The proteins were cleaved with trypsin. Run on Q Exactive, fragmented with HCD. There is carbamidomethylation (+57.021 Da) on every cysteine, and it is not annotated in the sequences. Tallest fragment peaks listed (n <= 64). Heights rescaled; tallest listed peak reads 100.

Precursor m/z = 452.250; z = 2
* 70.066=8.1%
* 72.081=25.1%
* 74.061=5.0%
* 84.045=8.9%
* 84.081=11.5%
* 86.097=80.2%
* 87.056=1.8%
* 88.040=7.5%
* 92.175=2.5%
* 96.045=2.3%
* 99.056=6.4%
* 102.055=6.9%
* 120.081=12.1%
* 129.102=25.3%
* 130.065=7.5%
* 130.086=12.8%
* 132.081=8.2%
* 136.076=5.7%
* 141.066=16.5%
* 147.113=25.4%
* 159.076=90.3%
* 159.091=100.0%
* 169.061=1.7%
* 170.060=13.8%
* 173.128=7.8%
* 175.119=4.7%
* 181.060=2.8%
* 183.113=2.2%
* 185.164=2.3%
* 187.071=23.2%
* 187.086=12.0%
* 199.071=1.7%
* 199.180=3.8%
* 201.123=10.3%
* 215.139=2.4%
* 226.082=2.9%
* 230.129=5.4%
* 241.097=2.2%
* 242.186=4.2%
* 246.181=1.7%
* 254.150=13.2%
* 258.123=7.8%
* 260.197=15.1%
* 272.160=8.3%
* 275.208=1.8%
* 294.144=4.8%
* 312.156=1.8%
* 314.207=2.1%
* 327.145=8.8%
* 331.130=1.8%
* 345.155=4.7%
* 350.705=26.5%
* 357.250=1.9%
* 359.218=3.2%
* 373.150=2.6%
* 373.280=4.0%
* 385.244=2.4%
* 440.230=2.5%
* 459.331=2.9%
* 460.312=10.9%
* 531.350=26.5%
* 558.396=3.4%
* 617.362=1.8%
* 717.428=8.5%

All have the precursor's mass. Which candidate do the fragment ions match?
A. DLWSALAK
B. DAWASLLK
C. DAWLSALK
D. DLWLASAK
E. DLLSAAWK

DAWASLLK, listed as B. Matched b and y ions stand at 1 for A, 9 for B, 7 for C, 1 for D and 1 for E.

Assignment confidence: 99%
Assigned peaks: {"K-NH3 immonium": 84.081, "L/I immonium": 86.097, "a1": 88.040, "y1-H2O": 129.102, "y1-NH3": 130.086, "y1": 147.113, "a2": 159.076, "W immonium": 159.091, "b2-H2O": 169.061, "int(SL-CO)": 173.128, "int(SL-H2O)": 183.113, "b2": 187.071, "int(SL)": 201.123, "int(AW-CO)": 230.129, "y2-H2O": 242.186, "int(ASL-H2O)": 254.150, "int(AW)": 258.123, "y2": 260.197, "int(ASL)": 272.160, "int(SLL)": 314.207, "a3": 345.155, "y6-NH3^2": 350.705, "y6^2": 359.218, "b3": 373.150, "y3": 373.280, "int(ASLL)": 385.244, "y4": 460.312, "y5": 531.350, "y6": 717.428}